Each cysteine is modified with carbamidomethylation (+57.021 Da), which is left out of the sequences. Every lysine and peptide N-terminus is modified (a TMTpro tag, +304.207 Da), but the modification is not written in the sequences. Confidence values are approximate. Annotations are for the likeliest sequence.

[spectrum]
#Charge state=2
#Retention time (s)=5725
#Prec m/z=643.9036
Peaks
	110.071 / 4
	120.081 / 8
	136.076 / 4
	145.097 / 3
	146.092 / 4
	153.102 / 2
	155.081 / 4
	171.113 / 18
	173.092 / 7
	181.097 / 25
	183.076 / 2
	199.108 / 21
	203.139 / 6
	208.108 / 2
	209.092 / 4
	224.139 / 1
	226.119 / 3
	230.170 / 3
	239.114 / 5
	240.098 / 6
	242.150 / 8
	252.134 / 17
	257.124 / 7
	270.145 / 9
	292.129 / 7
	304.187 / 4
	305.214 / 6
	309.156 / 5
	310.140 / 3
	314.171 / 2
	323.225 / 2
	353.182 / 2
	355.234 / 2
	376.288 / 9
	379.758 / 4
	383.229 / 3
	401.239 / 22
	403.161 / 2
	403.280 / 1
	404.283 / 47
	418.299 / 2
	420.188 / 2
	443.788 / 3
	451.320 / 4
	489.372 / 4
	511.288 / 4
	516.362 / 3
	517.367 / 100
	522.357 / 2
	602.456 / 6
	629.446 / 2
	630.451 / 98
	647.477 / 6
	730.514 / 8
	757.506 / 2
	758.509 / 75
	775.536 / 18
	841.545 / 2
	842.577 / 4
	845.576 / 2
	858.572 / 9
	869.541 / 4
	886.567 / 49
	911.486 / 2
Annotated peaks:
145.097,internal TA-CO
155.081,internal TA-H2O
171.113,internal PT-CO
173.092,internal TA
181.097,internal PT-H2O
199.108,internal PT
203.139,y2
226.119,internal QP
242.150,internal IQ
252.134,internal PTA-H2O
257.124,internal QQ
270.145,internal PTA
304.187,y3
305.214,intact tag
355.234,internal IIQ
376.288,a1
383.229,y4-H2O
401.239,y4
404.283,b1
489.372,a2
511.288,y5-H2O
517.367,b2
602.456,a3
630.451,b3
730.514,a4
758.509,b4
858.572,a5
869.541,b5-NH3
886.567,b5
Shortlist:
1. VIIQQPTAL (0.99)
Modifications: only the fixed ones | Formula: C53[13C]7H104N12[15N]2O16 | Matched intensity: 82% | Cleavages seen: 7 of 8 | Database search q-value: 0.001 | Protein match: Adhesion G protein-coupled receptor B3 (Adgrb3, D4A831) | Precursor neutral mass: 1285.793 Da | Peptide ends: one end was not made by the enzyme | Stretches of unproven order: A8-L9

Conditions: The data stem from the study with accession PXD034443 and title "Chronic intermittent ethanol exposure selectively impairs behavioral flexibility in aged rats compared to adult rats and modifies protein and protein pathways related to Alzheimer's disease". In terms of species, the sample is from Rattus norvegicus. Sample conditions: material: hippocampus; time: young adult (8 weeks old at start); tmt mix: ethanol gavage and water gavage rats; fraction: 8. The proteins had been digested by trypsin. The instrument was Q Exactive HF.